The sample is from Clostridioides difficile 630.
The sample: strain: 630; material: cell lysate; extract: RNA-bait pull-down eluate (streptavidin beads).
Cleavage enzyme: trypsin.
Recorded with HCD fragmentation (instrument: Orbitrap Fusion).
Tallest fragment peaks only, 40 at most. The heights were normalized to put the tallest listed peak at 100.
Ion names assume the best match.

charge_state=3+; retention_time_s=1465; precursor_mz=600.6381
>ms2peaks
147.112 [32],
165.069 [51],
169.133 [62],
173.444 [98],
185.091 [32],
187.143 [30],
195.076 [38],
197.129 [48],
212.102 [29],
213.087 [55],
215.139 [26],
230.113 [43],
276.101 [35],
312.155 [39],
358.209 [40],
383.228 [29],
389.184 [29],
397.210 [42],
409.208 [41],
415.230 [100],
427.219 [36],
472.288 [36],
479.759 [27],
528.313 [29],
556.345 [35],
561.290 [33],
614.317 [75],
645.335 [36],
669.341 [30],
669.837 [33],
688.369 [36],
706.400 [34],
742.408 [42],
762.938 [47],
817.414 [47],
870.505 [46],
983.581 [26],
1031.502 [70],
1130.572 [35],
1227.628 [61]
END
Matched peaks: y1 +K = 147.112, y3 +YS = 397.210, y5 +YK = 688.369, y6 +E = 817.414, y6^2 = 409.208, y8 +DV = 1031.502, y9 +V = 1130.572, y10 +P = 1227.628, y10^2 = 614.317, y11-H2O^2 = 669.341, y11-NH3^2 = 669.837, b2-H2O = 213.087, b4-H2O = 427.219, PVD internal = 312.155
Peptide call: ETITQPVDVEYKYSK [0.99]
Modified residues: none
Formula: C81H126N18O28
Monoisotopic mass: 1798.8989 Da
Matched intensity: 37%
Bond coverage: 7 of 14
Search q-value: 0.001
From protein: Elongation factor G (fusA, Q18CF4)
Position in protein: 482-496
Neutral mass: 1798.892 Da
Residues the ladder does not order: E1-Q5, D8-V9, Y11-K12, Y13-S14